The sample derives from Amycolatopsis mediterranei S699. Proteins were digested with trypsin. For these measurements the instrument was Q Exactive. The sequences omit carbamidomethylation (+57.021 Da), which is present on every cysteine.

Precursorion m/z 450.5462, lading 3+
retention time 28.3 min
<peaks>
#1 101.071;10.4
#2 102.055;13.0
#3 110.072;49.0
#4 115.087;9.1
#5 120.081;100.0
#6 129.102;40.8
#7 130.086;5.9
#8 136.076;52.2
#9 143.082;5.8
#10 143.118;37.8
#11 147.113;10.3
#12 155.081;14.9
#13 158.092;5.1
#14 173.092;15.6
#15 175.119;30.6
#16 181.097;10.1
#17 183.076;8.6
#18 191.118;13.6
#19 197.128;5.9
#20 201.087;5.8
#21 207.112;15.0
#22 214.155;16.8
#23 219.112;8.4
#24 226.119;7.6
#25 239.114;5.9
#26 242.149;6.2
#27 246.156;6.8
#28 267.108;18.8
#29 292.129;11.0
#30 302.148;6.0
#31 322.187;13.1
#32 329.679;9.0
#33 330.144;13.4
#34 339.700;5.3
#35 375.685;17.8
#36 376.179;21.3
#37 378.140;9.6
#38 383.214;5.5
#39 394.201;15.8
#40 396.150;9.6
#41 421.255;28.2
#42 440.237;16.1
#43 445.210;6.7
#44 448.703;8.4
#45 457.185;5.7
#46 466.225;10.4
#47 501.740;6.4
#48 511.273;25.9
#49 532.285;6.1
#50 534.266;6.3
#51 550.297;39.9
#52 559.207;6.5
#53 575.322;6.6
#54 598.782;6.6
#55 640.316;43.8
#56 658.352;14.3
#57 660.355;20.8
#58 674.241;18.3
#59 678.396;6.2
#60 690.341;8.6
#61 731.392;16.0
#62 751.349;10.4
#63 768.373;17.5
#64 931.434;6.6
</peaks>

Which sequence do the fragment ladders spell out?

The neutral mass is 1348.617 Da for the 3+ precursor at m/z 450.5462.

y ladder (C-terminus first), start = water + proton (19.018):
y1 175.119: +156.101 = R
y2 246.156: +71.037 = A
y3 383.214: +137.058 = H
y4 440.237: +57.023 = G
y5 511.273: +71.036 = A
y6 640.316: +129.043 = E
y7 768.373: +128.057 = Q
y8 931.434: +163.061 = Y
From the end of the y ladder to the whole peptide (MH+): 418.19 = a gap of unknown composition

That gives [gap 418.19]YQEAGHAR; these steps do not settle the rest.

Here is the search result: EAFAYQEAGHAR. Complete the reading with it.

The gap of 418.19 is EAFA, calculated 418.185.
Calculated mass 1348.616 Da; observed 1348.617 Da.

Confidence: high
Marked peaks:
  175.119 y1
  246.156 y2
  383.214 y3
  440.237 y4
  511.273 y5
  640.316 y6
  768.373 y7
  931.434 y8
  466.225 y8^2
  501.740 y9^2
  201.087 b2
  158.092 y1-17
  751.349 y7-17
  375.685 y7-18^2
  376.179 y7-17^2
  183.076 b2-18
  330.144 b3-18
  102.055 a1
  173.092 a2
  191.118 int. AF-28
  219.112 int. AF
  292.129 int. YQ
  101.071 immonium Q
  110.072 immonium H
  120.081 immonium F
  136.076 immonium Y
Looks chimeric with: HEEYDKEVFR, charge 3, m/z 451.21; its peaks: b2 267.108, y2 322.187, b3 396.150, y3 421.255, y4 550.297, b5 674.241, y5 678.396